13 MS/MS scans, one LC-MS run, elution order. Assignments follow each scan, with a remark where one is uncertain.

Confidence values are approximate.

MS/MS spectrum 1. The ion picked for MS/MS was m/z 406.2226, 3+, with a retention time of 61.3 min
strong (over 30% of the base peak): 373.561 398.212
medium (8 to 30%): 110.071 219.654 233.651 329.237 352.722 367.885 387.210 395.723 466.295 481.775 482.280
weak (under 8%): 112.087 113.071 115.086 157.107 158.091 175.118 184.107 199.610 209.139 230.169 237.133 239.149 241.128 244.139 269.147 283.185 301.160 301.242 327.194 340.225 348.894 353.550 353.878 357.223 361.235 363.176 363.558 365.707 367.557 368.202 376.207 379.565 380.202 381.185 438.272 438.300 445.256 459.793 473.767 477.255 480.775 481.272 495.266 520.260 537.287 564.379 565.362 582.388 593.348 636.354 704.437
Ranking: {"[TMT6plex]-VHVRPGS[Phospho]R": "almost certain"}
Organism: Chlamydomonas reinhardtii
Ion assignments:
110.071: imm. H
112.087: imm. R-NH3
157.107: y1-H2O
158.091: y1-NH3
175.118: y1
199.610: y4-H3PO4++
209.139: internal-HV-CO
230.169: intact tag
233.651: b2++
237.133: internal-HV
244.139: y2-H3PO4
283.185: b3++
301.160: y3-H3PO4
301.242: a1
327.194: y6-H3PO4++
329.237: b1
352.722: b4-NH3++
361.235: b4++
373.561: precursor-H3PO4+++
395.723: y7-H3PO4++
398.212: y4-H3PO4
438.272: b6++
438.300: a2
466.295: b2
565.362: b3
704.437: b4-NH3

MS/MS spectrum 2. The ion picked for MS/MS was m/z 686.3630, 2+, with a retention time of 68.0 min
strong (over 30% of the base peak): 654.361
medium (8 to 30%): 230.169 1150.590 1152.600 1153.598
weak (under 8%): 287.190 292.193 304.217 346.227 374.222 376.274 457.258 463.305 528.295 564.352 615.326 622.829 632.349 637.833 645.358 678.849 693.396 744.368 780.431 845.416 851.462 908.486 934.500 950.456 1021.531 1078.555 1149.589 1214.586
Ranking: {"[TMT6plex]-GSM[Oxidation]ASETSK[TMT6plex]": "highly likely"}
Organism: Chlamydomonas reinhardtii
Ion assignments:
230.169: intact tag
287.190: b1
346.227: a2
374.222: b2
376.274: y1
457.258: b3-CH4SO
463.305: y2
528.295: b4-CH4SO
564.352: y3
615.326: b5-CH4SO
654.361: precursor-CH4SO++
693.396: y4
744.368: b6-CH4SO
780.431: y5
845.416: b7-CH4SO
851.462: y6
934.500: y7-CH4SO
1021.531: y8-CH4SO

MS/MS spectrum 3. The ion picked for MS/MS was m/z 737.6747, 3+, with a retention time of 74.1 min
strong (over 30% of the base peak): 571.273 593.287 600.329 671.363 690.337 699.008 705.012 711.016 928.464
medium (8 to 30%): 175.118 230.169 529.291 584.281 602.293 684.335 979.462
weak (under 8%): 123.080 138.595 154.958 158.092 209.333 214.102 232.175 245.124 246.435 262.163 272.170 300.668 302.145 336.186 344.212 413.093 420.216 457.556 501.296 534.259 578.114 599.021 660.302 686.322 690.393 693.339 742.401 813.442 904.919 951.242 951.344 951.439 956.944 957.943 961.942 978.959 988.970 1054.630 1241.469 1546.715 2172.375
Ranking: {"[TMT6plex]-GGGGAAAAADGGGPGRT[Phospho]SNTGSR": "more likely than not", "[TMT6plex]-GGGGAAAAADGGGPGRTS[Phospho]NTGSR": "less likely"}
Organism: Chlamydomonas reinhardtii
Ion assignments (best match):
158.092: y1-NH3
175.118: y1
230.169: intact tag
245.124: y2-NH3
302.145: y3-NH3
344.212: b2
420.216: y4
501.296: a5
529.291: b5
534.259: y5
593.287: y13-H3PO4++
600.329: b6
671.363: b7
686.322: y15-H3PO4++
705.012: precursor-H3PO4+++
742.401: b8
813.442: b9
928.464: b10

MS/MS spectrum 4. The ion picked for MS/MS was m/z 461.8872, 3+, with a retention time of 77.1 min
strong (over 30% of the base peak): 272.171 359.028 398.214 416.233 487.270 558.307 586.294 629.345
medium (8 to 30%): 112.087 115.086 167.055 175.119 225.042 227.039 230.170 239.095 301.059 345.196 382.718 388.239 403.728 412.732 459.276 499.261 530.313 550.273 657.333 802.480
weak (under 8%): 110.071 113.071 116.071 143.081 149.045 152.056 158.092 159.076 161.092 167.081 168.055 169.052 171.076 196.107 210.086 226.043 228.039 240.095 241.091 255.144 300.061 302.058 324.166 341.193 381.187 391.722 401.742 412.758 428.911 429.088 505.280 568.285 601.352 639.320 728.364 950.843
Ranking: {"[TMT6plex]-DAAAAASTGS[Phospho]PR": "almost certain"}
Organism: Chlamydomonas reinhardtii
Ion assignments:
112.087: imm. R-NH3
115.086: internal-AA-CO
143.081: internal-AA
158.092: y1-NH3
159.076: internal-AS
175.119: y1
230.170: intact tag
255.144: y2-NH3
272.171: y2
341.193: y3-H3PO4
345.196: b1
388.239: a2
398.214: y4-H3PO4
416.233: b2
459.276: a3
487.270: b3
499.261: y5-H3PO4
530.313: a4
558.307: b4
586.294: y6-H3PO4
601.352: a5
629.345: b5
657.333: y7-H3PO4
728.364: y8-H3PO4

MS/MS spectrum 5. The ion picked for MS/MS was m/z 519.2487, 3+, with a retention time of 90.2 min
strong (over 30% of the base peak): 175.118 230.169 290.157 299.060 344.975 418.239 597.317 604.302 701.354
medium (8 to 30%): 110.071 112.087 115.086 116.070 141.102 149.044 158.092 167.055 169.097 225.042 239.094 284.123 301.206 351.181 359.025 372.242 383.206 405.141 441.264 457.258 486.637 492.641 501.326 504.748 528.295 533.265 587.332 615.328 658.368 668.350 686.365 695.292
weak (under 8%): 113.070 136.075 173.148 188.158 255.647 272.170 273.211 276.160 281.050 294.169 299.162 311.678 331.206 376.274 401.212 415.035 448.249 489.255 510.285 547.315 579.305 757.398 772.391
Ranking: {"[TMT6plex]-AAS[Phospho]SSAAPADSGVR": "highly likely", "[TMT6plex]-AASS[Phospho]SAAPADSGVR": "less likely", "[TMT6plex]-AASSS[Phospho]AAPADSGVR": "less likely"}
Ion assignments (best match):
112.087: imm. R-NH3
141.102: internal-AP-CO
158.092: y1-NH3
169.097: internal-AP
175.118: y1
230.169: intact tag
273.211: a1
284.123: internal-PAD
301.206: b1
331.206: y3
351.181: y7++
372.242: b2
401.212: y4-NH3
418.239: y4
441.264: b3-H3PO4
528.295: b4-H3PO4
533.265: y5
604.302: y6
615.328: b5-H3PO4
686.365: b6-H3PO4
695.292: b5-H2O
701.354: y7
757.398: b7-H3PO4
772.391: y8

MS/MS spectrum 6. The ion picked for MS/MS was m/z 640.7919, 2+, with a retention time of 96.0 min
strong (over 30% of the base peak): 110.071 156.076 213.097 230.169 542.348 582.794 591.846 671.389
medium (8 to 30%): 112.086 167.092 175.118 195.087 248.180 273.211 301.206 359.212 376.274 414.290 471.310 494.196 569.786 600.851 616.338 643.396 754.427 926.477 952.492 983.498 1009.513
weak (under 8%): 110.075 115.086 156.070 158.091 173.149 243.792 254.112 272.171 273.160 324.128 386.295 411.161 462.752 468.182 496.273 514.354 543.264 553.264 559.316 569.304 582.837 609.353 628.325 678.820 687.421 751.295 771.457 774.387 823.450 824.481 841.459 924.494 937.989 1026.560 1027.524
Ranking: {"[TMT6plex]-AIGAETS[Phospho]EGH": "more likely than not", "[TMT6plex]-AIGAET[Phospho]SEGH": "less likely"}
Organism: Chlamydomonas reinhardtii
Ion assignments (best match):
110.071: imm. H
156.076: y1
195.087: y2-H2O
213.097: y2
230.169: intact tag
273.211: a1
301.206: b1
324.128: y3-H2O
386.295: a2
411.161: y4-H3PO4
414.290: b2
471.310: b3
514.354: a4
542.348: b4
643.396: a5
671.389: b5
754.427: b6-H2O
841.459: b7-H3PO4
1027.524: b9-H3PO4

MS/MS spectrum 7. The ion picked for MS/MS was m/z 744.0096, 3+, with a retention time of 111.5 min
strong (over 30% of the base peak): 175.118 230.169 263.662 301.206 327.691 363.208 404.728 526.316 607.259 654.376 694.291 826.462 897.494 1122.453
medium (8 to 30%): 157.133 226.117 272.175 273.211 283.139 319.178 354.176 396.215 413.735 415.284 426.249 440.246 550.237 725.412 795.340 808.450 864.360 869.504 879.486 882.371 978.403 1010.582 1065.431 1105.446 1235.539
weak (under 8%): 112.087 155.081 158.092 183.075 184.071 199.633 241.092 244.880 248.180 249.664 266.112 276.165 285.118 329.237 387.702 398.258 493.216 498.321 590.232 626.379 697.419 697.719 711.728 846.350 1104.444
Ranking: {"[TMT6plex]-APQQATAIGS[Phospho]NSTSGGGC[Carbamidomethyl]TR": "about even", "[TMT6plex]-APQQATAIGSNS[Phospho]TSGGGC[Carbamidomethyl]TR": "about even"}
Organism: Chlamydomonas reinhardtii
Ion assignments (best match):
112.087: imm. R-NH3
158.092: y1-NH3
175.118: y1
226.117: internal-PQ
230.169: intact tag
273.211: a1
276.165: y2
301.206: b1
354.176: internal-PQQ
398.258: b2
493.216: y4
498.321: a3
526.316: b3
550.237: y5
590.232: y6-NH3
607.259: y6
626.379: a4
654.376: b4
694.291: y7
697.419: a5
725.412: b5
795.340: y8
808.450: b6-H2O
826.462: b6
864.360: y9-H2O
869.504: a7
879.486: b7-H2O
882.371: y9
897.494: b7
978.403: y10-H2O
1010.582: b8
1065.431: y11-H3PO4
1122.453: y12-H3PO4
1235.539: y13-H3PO4

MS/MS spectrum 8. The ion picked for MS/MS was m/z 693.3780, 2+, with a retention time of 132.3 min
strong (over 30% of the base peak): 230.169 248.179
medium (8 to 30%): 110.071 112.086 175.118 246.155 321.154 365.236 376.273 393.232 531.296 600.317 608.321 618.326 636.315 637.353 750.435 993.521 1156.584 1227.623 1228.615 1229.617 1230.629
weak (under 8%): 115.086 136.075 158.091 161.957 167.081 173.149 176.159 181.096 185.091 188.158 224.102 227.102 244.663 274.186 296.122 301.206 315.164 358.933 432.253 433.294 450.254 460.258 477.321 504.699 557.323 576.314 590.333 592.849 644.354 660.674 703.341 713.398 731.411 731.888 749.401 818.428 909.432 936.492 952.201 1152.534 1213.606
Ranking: {"[TMT6plex]-YGGELC[Carbamidomethyl]TK[TMT6plex]": "almost certain"}
Ion assignments:
136.075: imm. Y
230.169: intact tag
365.236: a1
376.273: y1
393.232: b1
450.254: b2
477.321: y2
608.321: a4
636.315: b4
637.353: y3
749.401: b5
750.435: y4
909.432: b6
936.492: y6
993.521: y7

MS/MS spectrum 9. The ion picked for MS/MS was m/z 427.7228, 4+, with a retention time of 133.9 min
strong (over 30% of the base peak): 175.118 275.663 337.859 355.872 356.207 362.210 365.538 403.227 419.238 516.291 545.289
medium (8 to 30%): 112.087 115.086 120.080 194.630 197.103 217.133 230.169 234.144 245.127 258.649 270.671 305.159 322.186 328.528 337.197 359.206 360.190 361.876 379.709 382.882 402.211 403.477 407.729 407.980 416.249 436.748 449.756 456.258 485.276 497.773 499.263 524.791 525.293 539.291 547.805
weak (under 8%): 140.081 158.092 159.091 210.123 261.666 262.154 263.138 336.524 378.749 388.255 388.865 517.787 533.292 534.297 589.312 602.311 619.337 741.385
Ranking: {"[TMT6plex]-WEGRPRT[Phospho]PPFR": "almost certain"}
Organism: Chlamydomonas reinhardtii
Ion assignments:
112.087: imm. R-NH3
120.080: imm. F
158.092: y1-NH3
159.091: imm. W
175.118: y1
210.123: y3++
217.133: internal-PF-CO
230.169: intact tag
245.127: internal-PF
258.649: y4++
305.159: y2-NH3
322.186: y2
337.859: b6+++
379.709: b4++
388.255: a1
402.211: y3-NH3
403.227: precursor-H3PO4++++
403.477: precursor-H3PO4++++ iso1
416.249: b1
419.238: y3
497.773: b6-NH3++
499.263: y4-NH3
516.291: y4
545.289: b2
547.805: b7-H3PO4++
602.311: b3
741.385: b4-NH3

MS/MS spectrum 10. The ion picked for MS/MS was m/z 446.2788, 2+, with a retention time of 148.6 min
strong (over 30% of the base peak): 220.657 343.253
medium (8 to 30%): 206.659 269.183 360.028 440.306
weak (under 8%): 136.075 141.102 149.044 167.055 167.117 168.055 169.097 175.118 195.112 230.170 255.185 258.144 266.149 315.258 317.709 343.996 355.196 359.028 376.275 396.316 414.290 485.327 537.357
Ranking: {"[TMT6plex]-LPPPPAA": "highly likely"}
Ion assignments:
141.102: internal-PA-CO
167.117: internal-PP-CO
169.097: internal-PA
195.112: internal-PP
230.170: intact tag
258.144: y3
266.149: internal-PPA
315.258: a1
343.253: b1
355.196: y4
440.306: b2
537.357: b3

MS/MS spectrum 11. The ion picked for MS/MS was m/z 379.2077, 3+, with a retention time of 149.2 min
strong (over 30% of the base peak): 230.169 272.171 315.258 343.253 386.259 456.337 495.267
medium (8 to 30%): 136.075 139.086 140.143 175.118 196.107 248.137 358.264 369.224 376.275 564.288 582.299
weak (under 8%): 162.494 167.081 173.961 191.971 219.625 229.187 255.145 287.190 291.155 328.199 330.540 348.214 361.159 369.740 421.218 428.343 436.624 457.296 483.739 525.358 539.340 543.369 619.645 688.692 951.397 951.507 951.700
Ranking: {"[TMT6plex]-LLSGS[Phospho]PPR": "almost certain"}
Organism: Chlamydomonas reinhardtii
Ion assignments:
175.118: y1
219.625: y4-H3PO4++
230.169: intact tag
248.137: y5-H3PO4++
255.145: y2-NH3
272.171: y2
315.258: a1
343.253: b1
369.224: y3
428.343: a2
456.337: b2
495.267: y5-H3PO4
525.358: b3-H2O
543.369: b3
582.299: y6-H3PO4

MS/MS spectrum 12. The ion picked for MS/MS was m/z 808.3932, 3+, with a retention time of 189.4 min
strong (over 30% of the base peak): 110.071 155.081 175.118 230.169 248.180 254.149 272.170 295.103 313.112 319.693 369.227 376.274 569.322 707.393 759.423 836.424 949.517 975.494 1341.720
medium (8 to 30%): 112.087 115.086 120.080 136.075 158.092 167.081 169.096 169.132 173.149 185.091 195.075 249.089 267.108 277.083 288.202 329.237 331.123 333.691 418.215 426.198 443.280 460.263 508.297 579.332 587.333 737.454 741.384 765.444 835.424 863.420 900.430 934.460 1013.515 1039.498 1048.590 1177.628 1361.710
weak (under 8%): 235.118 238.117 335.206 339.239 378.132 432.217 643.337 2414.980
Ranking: {"[TMT6plex]-VGGGS[Phospho]PVATM[Oxidation]EVLEQAHM[Oxidation]IR": "almost certain"}
Organism: Chlamydomonas reinhardtii
Ion assignments:
110.071: imm. H
112.087: imm. R-NH3
158.092: y1-NH3
175.118: y1
230.169: intact tag
288.202: y2
329.237: b1
378.132: internal-TM[Oxidation]E
443.280: b3
508.297: y4-CH4SO
569.322: b5-H3PO4
579.332: y5-CH4SO
643.337: y5
707.393: y6-CH4SO
765.444: b7-H3PO4
835.424: a7
863.420: b7
900.430: y7
934.460: b8
949.517: y8-CH4SO
1013.515: y8
1048.590: y9-CH4SO
1177.628: y10-CH4SO

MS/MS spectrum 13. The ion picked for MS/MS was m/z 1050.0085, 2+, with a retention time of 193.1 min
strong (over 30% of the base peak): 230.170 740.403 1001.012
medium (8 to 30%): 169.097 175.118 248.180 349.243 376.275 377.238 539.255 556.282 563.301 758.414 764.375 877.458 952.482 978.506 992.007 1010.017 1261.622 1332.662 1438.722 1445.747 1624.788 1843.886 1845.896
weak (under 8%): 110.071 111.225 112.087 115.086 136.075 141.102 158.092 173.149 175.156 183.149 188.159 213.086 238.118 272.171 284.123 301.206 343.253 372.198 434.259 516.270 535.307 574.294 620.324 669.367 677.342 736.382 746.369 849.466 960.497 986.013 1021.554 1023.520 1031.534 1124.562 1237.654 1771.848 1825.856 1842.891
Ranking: {"[TMT6plex]-FGEGGSLTAPDALPSAGS[Phospho]R": "highly likely", "[TMT6plex]-FGEGGSLTAPDALPS[Phospho]AGSR": "less likely"}
Organism: Chlamydomonas reinhardtii
Ion assignments (best match):
112.087: imm. R-NH3
141.102: internal-AP-CO
158.092: y1-NH3
169.097: internal-AP
175.118: y1
213.086: internal-PD
230.170: intact tag
284.123: internal-APD
349.243: a1
372.198: y4-H3PO4
377.238: b1
434.259: b2
535.307: a3
556.282: y6-H3PO4
563.301: b3
620.324: b4
669.367: y7-H3PO4
677.342: b5
736.382: a6
740.403: y8-H3PO4
746.369: b6-H2O
764.375: b6
849.466: a7
877.458: b7
952.482: y10-H3PO4
960.497: b8-H2O
978.506: b8
1001.012: precursor-H3PO4++
1023.520: y11-H3PO4
1031.534: b9-H2O
1124.562: y12-H3PO4
1237.654: y13-H3PO4
1261.622: b11
1332.662: b12
1438.722: y16-H3PO4
1445.747: b13
1624.788: y18-H3PO4

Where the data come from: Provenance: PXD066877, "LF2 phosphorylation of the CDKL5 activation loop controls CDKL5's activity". Sample: Chlamydomonas reinhardtii. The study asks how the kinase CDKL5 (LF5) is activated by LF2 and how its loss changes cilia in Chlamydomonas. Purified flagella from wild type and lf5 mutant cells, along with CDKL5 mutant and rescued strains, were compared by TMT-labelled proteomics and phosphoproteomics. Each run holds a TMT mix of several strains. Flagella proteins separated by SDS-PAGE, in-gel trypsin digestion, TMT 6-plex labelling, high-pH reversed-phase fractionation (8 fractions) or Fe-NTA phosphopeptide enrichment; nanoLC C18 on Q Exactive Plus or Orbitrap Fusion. Sample conditions: method: TMT 6-plex, Q Exactive Plus. Protein cleavage by trypsin. The spectra were recorded with HCD fragmentation.